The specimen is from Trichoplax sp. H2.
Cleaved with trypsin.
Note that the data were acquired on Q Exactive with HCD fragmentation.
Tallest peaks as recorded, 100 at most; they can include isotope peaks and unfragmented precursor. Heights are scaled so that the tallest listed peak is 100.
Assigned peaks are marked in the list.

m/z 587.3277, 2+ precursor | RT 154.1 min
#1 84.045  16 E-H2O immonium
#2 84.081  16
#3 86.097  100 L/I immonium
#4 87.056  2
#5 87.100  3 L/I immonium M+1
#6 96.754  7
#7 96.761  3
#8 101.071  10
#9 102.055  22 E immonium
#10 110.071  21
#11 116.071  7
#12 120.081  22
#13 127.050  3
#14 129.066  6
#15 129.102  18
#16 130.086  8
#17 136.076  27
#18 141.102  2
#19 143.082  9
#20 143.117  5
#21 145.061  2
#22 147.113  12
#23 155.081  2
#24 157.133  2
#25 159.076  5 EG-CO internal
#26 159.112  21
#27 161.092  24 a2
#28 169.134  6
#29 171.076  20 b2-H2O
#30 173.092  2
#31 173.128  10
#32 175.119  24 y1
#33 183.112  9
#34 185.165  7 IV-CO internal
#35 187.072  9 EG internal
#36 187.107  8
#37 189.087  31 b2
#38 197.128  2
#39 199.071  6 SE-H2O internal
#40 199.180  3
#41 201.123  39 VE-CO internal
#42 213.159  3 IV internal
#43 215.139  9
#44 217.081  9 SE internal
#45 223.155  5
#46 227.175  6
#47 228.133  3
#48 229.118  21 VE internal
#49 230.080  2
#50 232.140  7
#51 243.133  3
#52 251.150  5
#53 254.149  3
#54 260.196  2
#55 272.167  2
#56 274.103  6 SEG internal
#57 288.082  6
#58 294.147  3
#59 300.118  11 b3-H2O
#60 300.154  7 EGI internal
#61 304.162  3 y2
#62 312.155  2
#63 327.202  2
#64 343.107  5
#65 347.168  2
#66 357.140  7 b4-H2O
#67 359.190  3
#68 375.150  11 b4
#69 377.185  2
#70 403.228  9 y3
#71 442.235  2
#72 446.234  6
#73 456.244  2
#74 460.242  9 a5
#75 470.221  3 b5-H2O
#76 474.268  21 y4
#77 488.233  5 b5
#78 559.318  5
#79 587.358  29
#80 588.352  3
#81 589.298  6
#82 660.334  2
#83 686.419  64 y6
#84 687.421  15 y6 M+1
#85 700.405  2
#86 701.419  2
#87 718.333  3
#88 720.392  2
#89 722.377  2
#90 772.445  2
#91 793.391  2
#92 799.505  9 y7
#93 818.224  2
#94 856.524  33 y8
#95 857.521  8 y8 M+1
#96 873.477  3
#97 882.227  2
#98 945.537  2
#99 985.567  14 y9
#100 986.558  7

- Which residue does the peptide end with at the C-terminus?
  R = arginine.

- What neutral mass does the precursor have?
  In daltons, 1172.641, from (m/z − 1.00728) × 2.

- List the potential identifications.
  TSEGIVLAVER 99%

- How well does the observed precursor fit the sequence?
  m/z calculated: 587.3273. Resulting error: +0.6 ppm.

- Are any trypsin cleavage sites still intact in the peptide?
  Count: 0.

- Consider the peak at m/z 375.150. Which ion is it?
  m/z 375.150 is assigned as b4, that is, the first 4 residues (TSEG), charge 1+.